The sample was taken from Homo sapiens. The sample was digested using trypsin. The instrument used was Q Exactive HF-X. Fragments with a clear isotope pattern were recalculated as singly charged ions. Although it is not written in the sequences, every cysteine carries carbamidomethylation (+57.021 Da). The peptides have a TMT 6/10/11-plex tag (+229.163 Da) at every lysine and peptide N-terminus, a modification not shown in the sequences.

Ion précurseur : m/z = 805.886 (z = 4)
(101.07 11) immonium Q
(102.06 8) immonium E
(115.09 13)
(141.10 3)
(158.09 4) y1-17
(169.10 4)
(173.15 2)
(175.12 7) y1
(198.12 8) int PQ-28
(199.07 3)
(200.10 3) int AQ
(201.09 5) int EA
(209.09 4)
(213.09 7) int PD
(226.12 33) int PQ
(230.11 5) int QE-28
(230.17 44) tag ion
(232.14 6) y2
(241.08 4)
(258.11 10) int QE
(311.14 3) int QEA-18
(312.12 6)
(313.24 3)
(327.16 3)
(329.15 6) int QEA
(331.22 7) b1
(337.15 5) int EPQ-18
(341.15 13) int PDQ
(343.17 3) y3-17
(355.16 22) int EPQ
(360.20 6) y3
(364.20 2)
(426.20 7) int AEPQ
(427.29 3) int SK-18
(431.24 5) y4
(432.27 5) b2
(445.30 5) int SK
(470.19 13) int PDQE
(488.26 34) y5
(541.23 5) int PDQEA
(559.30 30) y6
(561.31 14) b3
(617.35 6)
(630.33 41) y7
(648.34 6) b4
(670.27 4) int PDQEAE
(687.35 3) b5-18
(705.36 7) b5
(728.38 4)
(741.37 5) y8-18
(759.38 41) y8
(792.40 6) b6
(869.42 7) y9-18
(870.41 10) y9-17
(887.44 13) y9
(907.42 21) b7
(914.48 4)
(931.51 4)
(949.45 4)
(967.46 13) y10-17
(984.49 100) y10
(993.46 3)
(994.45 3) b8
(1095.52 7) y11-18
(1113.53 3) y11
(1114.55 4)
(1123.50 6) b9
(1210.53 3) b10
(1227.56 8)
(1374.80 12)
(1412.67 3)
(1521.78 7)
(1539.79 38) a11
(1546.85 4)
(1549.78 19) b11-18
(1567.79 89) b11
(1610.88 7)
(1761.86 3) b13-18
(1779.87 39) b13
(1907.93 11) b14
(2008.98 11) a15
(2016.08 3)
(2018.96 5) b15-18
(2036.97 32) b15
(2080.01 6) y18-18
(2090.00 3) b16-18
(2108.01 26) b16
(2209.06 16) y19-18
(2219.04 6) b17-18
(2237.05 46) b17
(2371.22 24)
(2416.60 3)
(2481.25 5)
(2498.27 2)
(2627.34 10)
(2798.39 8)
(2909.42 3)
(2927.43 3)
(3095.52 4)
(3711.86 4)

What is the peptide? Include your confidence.
TTESGSDSESKPDQEAEPQEAAGAQGR (confidence 99%)

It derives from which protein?
Band 4.1-like protein 3 (EPB41L3, Q9Y2J2), residues 2 to 28.